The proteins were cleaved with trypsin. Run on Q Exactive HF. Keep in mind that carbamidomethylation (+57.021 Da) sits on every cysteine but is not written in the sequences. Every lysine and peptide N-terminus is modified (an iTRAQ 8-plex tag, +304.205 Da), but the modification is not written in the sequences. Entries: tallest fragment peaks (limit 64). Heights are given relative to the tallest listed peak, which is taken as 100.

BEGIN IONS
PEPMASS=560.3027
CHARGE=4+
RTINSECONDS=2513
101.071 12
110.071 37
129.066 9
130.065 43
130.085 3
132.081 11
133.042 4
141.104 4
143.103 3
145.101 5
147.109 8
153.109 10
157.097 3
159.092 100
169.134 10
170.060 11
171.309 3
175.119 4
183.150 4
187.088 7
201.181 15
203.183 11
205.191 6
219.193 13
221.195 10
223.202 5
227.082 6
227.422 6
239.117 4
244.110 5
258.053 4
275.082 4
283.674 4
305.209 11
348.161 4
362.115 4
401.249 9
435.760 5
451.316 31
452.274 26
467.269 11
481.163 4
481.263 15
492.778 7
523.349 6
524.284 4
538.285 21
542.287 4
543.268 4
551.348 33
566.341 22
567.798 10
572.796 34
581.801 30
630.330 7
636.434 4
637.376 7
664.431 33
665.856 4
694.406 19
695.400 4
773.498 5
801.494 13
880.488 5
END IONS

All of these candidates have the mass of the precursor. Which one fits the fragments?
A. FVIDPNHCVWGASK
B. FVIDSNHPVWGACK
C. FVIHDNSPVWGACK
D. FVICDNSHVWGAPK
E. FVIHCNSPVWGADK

E, i.e. FVIHCNSPVWGADK. How many b and y ions does each candidate match? 4 for A, 4 for B, 6 for C, 4 for D and 15 for E.

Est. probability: 99%
What each peak is:
y_1	451.316
y_2	566.341
y_2++	283.674
y_3	637.376
y_4	694.406
y_5	880.488
b_1	452.274
b_2	551.348
b_3	664.431
b_4	801.494
b_4++	401.249
b_5++	481.263
b_6++	538.285
b_7++	581.801
b_8++	630.330
b_7-H2O++	572.796
a_2	523.349
a_3	636.434
a_4	773.498
int GA-CO	101.071
int GA	129.066
int CN	275.082
int CNS	362.115
H immonium	110.071
C(cam) immonium	133.042
W immonium	159.092